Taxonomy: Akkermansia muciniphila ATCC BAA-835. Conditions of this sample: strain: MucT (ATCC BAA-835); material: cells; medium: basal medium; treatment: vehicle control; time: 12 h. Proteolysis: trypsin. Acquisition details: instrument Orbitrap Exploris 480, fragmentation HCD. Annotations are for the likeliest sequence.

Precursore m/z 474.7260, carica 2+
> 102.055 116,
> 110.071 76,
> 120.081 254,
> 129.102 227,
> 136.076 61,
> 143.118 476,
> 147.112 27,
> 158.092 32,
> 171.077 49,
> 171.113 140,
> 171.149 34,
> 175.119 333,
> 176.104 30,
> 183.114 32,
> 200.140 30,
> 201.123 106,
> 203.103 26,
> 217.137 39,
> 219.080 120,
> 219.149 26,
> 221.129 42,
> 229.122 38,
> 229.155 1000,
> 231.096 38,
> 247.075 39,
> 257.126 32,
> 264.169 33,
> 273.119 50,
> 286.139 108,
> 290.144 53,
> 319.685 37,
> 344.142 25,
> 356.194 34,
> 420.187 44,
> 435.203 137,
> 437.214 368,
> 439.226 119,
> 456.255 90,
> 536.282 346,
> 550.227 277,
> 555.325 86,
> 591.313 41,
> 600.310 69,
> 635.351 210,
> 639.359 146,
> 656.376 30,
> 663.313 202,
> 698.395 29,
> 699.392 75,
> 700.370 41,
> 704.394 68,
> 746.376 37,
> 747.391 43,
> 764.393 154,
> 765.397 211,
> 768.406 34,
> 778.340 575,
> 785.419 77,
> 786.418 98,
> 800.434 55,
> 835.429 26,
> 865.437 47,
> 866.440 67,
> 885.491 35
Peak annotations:
102.055 immonium E
143.118 a2
158.092 y1-NH3
171.113 b2
175.119 y1
286.139 b3
435.203 y3
437.214 y7-H2O++
550.227 y4
663.313 y5
778.340 y6
Plausible peptides:
- GLDIDMER | almost certain
Theoretical neutral mass: 947.4382 Da
Mass error: -0.8 ppm
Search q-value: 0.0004